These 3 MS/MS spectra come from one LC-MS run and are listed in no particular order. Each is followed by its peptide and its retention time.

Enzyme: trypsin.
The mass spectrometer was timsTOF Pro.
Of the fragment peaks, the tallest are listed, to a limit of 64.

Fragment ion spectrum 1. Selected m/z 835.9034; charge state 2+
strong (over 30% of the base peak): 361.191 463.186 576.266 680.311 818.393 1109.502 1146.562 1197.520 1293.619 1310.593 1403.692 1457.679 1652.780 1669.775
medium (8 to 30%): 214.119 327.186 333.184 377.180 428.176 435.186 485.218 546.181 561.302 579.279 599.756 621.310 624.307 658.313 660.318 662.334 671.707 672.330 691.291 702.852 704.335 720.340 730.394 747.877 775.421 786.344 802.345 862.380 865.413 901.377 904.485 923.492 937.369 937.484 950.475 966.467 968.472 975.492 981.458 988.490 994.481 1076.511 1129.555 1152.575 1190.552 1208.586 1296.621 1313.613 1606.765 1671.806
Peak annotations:
ion	m/z
y6	576.266
y8	818.393
y9	981.458
y11	1197.520
y13	1457.679
b2	214.119
b3	361.191
b5	561.302
b10	1152.575
b12	1296.621
y12-17	1293.619
y13-18^2	720.340
b6-18	672.330
Ranked matches:
* NVFISEYIEGSGNNK	99%
tR = 59.2 min

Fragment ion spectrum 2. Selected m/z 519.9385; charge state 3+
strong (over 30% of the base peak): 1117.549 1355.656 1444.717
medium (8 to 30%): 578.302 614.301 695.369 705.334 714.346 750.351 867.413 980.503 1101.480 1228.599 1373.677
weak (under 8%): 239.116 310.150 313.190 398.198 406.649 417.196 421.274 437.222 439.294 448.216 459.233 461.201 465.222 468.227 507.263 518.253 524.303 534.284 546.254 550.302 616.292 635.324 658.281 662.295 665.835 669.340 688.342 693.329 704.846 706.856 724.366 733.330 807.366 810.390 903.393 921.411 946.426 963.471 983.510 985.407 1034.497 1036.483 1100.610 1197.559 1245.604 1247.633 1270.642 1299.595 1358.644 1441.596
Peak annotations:
ion	m/z
y4	524.303
y6	695.369
y7	810.390
y8	867.413
y9	980.503
y10	1117.549
y11	1245.604
y12	1373.677
y13	1444.717
b3	313.190
b5	578.302
b10	1034.497
y9-17	963.471
y11-17	1228.599
y11-18^2	614.301
y12-18	1355.656
y13-17^2	714.346
GNLY internal	448.216
AQQH internal	465.222
QQHL internal	507.263
Ranked matches:
* IAQQHLGN(deam)GNLYTK	99%
tR = 27.8 min

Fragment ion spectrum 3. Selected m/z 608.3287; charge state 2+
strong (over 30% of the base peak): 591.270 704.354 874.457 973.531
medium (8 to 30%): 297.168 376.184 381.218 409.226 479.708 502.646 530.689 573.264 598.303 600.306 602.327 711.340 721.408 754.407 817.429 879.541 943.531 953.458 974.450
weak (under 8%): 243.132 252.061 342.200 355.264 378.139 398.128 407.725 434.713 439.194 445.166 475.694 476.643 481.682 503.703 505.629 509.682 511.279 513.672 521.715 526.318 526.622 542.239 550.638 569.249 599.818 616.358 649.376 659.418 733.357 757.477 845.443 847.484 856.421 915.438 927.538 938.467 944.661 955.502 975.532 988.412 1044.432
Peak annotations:
ion	m/z
y4	376.184
y6	591.270
y7	704.354
y8	817.429
y8^2	409.226
y9	874.457
y10	973.531
b2	243.132
b3	342.200
b9	955.502
y6-18	573.264
b9-17	938.467
precursor-17^2	599.818
Ranked matches:
* EIVGLINTN(deam)GGK	90%
* EIVGLIN(deam)TNGGK	5%
Positional isomers that this scan does not fully resolve.
tR = 48.3 min